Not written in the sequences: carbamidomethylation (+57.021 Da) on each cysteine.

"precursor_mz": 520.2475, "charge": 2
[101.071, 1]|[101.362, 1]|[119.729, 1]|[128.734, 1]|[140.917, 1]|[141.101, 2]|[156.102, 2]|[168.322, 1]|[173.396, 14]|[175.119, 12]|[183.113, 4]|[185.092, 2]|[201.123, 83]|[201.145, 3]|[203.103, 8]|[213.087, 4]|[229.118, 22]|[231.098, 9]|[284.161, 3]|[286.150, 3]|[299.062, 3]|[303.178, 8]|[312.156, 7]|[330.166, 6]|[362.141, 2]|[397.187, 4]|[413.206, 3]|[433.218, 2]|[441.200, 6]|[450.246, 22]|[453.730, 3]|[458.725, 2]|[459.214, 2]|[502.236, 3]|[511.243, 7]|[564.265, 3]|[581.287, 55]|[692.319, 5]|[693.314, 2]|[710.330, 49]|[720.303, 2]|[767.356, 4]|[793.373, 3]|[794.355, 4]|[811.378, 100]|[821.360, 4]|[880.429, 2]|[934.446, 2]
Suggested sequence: DLTEMFQR, 99%
Molecular formula: C44H70N12O15S
Calculated monoisotopic mass: 1038.4804 Da
Precursor error: +0.0 ppm
Share of listed intensity explained: 87%
Cleavages seen: 6 of 7
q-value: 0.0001
Protein match: Peptide chain release factor 1 (prfA, A0A0D8FWB2)
Taxon: Ferrimicrobium acidiphilum
Observed mass: 1038.480 Da
Order not shown by the fragments: D1-L2
Ion assignments:
- 175.119: y(1)
- 303.178: y(2)
- 450.246: y(3)
- 581.287: y(4)
- 710.330: y(5)
- 811.378: y(6)
- 229.118: b(2)
- 330.166: b(3)
- 459.214: b(4)
- 286.150: y(2)-NH3
- 433.218: y(3)-NH3
- 564.265: y(4)-NH3
- 692.319: y(5)-H2O
- 793.373: y(6)-H2O
- 794.355: y(6)-NH3
- 397.187: y(6)-H2O²⁺
- 453.730: y(7)-H2O²⁺
- 312.156: b(3)-H2O
- 441.200: b(4)-H2O
- 201.123: a(2)
- 511.243: parent-H2O²⁺
- 203.103: internal TE-CO
- 213.087: internal TE-H2O
- 231.098: internal TE
- 362.141: internal TEM
- 101.071: imm(Q)

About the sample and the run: This sample is of Ferrimicrobium acidiphilum DSM 19497 origin. The sample was digested using trypsin. Spectra were recorded on Orbitrap Fusion using HCD fragmentation.